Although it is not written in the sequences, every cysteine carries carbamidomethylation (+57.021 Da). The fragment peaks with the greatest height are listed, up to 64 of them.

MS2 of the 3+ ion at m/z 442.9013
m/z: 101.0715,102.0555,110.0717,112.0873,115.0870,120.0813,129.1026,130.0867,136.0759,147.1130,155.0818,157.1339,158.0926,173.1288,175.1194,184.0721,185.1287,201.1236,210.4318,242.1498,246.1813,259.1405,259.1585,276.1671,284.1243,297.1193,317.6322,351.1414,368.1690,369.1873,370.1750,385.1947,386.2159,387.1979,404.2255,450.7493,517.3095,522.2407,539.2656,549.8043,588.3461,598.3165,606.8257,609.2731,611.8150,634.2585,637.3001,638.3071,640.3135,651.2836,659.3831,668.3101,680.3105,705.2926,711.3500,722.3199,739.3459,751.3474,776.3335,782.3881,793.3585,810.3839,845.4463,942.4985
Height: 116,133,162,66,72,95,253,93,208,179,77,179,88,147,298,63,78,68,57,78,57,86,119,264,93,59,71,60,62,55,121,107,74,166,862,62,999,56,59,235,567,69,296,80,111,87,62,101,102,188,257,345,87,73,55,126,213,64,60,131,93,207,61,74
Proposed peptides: {"THMLNAAADRVK": "85%"}
Precursor mass error: -4.0 ppm
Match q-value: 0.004
Order not shown by the fragments: T1-A6, D9-R10
Interpreted peaks:
- 517.31: y4
- 588.35: y5
- 668.31: b6
- 659.38: y6
- 129.10: y1-H2O
- 739.35: b7
- 810.38: b8
- 651.28: b6-NH3
- 147.11: y1
- 110.07: immonium H
- 722.32: b7-NH3
- 259.16: y4²⁺
- 130.09: y1-NH3
- 793.36: b8-NH3
- 112.09: immonium R-NH3
- 246.18: y2

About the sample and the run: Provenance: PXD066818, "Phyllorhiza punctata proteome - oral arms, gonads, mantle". Tissues lysed in SDT buffer with sonication and heating, FASP with urea, iodoacetamide alkylation, trypsin digestion, desalting; nanoLC C18 (25 cm) 90 min gradient, Q Exactive HF positive mode, data-dependent top-15; spectral counting. Recorded for this sample: organism: Phyllorhiza punctata; material: mantle; setting: aquarium-maintained adults. The digestion used trypsin. The measurements were made on Q Exactive HF.